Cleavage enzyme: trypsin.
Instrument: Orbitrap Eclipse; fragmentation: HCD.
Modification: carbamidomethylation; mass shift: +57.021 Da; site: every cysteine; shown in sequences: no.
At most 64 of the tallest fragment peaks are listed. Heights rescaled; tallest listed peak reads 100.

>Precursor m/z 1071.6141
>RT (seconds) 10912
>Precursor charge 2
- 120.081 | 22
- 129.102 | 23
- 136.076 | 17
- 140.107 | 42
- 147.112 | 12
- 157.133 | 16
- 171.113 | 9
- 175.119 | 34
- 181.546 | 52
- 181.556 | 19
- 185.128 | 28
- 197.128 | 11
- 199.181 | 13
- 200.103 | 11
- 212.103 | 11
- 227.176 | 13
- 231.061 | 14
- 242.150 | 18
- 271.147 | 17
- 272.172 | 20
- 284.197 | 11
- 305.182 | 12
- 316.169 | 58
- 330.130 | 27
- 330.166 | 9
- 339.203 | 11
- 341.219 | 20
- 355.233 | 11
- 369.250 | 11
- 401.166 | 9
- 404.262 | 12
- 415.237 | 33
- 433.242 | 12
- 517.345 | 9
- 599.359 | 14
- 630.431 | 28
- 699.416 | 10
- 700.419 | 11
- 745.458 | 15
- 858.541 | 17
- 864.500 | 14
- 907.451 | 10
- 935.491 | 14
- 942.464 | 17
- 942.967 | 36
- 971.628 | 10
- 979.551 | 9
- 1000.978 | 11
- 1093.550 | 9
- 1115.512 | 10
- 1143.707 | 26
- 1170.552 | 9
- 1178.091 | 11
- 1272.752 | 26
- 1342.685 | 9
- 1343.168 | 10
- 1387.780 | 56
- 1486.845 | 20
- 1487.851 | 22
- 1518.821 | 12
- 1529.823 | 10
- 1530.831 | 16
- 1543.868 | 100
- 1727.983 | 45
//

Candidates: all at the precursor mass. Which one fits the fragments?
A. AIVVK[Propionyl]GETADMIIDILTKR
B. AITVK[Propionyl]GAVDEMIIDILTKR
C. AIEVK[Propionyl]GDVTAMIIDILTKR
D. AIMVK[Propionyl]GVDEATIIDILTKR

Option D.

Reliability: 90%
Matched peaks:
175.119,y1
404.262,y3
517.345,y4
630.431,y5
745.458,y6
858.541,y7
971.628,y8
1143.707,y10
1272.752,y11
1387.780,y12
1486.845,y13
1543.868,y14
1727.983,y15
864.500,y15++
979.551,y17++
185.128,b2
316.169,b3
415.237,b4
599.359,b5
157.133,a2
199.181,internal II-CO
227.176,internal II
242.150,internal K[Propionyl]G
284.197,internal VK[Propionyl]
341.219,internal VK[Propionyl]G
401.166,internal GVDE
1487.851,y13 iso1